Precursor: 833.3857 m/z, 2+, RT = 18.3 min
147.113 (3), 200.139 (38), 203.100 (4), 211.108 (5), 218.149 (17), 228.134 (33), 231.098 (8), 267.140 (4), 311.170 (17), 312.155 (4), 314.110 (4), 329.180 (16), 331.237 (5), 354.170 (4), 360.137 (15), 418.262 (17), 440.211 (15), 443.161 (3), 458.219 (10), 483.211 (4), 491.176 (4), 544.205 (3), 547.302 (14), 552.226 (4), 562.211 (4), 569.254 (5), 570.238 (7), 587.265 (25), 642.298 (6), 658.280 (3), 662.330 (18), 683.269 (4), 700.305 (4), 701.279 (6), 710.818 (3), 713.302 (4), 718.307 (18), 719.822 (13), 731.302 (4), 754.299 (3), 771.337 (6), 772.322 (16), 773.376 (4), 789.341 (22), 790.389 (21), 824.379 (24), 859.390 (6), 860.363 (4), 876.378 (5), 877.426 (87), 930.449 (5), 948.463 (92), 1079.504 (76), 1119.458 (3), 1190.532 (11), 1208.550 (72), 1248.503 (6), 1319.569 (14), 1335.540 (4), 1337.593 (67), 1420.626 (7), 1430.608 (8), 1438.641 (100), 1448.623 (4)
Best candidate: NLTEEMASQDESIAK
Reliability: uncertain, 50%
Alternative assignments: NLTEEMASQDESLAK - uncertain, 50%
I/L variants: identical fragment masses.
Neutral mass: 1664.757 Da
Assigned peaks (first sequence): 147.113: y1 | 200.139: a2 | 211.108: b2-NH3 | 218.149: y2 | 228.134: b2 | 231.098: internal TE | 311.170: b3-H2O | 312.155: b3-NH3 | 329.180: b3 | 331.237: y3 | 360.137: internal TEE | 418.262: y4 | 440.211: b4-H2O | 458.219: b4 | 547.302: y5 | 569.254: b5-H2O | 570.238: b5-NH3 | 587.265: b5 | 662.330: y6 | 700.305: b6-H2O | 701.279: b6-NH3 | 710.818: y13-H2O++ | 718.307: b6 | 719.822: y13++ | 771.337: b7-H2O | 772.322: b7-NH3 | 773.376: y7-NH3 | 789.341: b7 | 790.389: y7 | 824.379: precursor-H2O++ | 876.378: b8 | 877.426: y8 | 930.449: y9-H2O | 948.463: y9 | 1079.504: y10 | 1119.458: b10 | 1190.532: y11-H2O | 1208.550: y11 | 1248.503: b11 | 1319.569: y12-H2O | 1335.540: b12 | 1337.593: y12 | 1420.626: y13-H2O | 1430.608: b13-H2O | 1438.641: y13 | 1448.623: b13

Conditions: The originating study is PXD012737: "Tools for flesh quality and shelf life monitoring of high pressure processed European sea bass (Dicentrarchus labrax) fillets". The sample comes from Dicentrarchus labrax. Sample conditions: run type: pooled QC. Proteolysis: trypsin. The instrument was TripleTOF 5600.